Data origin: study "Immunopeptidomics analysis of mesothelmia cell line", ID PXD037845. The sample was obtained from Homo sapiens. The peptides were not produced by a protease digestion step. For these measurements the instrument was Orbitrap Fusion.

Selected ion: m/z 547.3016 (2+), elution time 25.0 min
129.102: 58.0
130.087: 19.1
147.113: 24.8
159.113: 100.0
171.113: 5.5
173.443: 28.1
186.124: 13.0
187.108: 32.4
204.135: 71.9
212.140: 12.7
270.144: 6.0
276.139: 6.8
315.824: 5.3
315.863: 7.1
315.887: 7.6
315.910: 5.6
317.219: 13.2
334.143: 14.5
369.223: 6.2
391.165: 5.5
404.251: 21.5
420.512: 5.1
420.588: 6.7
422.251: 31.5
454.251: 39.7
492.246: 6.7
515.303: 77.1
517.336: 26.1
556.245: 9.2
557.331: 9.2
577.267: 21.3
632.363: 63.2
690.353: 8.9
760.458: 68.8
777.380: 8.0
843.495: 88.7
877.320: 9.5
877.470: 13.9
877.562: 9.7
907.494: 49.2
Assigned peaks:
m/z 147.11: y1
m/z 204.14: y2
m/z 317.22: y3
m/z 404.25: y4
m/z 517.34: y5
m/z 632.36: y6
m/z 760.46: y7
m/z 907.49: y8
m/z 454.25: y8++
m/z 187.11: b2
m/z 334.14: b3
m/z 577.27: b5
m/z 690.35: b6
m/z 777.38: b7
m/z 129.10: y1-H2O
m/z 130.09: y1-NH3
m/z 186.12: y2-H2O
m/z 843.50: y8-CH4SO
m/z 422.25: y8-CH4SO++
m/z 270.14: b3-CH4SO
m/z 159.11: a2
m/z 515.30: p-CH4SO++
m/z 171.11: internal IG
m/z 276.14: internal M[Oxidation]K
m/z 391.17: internal M[Oxidation]KD
Putative peptide: SVM[Oxidation]KDISIGK (99%)
Calculated mass: 1092.5849 Da | Mass error: +3.4 ppm | Explained intensity: 86% | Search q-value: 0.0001 | Protein match: Zinc finger protein 292 (ZNF292, O60281) | Position in protein: 2707-2716